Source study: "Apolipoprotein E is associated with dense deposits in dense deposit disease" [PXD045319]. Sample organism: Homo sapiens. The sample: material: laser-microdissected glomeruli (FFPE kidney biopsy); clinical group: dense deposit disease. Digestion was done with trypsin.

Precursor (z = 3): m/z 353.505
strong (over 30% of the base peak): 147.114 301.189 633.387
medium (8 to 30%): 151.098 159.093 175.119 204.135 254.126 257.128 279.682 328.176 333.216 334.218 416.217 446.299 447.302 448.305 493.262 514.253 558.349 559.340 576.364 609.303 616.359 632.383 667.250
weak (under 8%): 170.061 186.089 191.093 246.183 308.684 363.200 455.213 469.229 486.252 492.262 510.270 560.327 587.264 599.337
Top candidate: (cam)-NRWEDPGK (0.70)
Fragment ions: y3+ at 301.189, y1+ at 147.114, y2+ at 204.135, imm. W at 159.093, y3++ at 151.098, b3+ at 514.253, b2+ at 328.176, y4+ at 416.217, internal-RWED at 587.264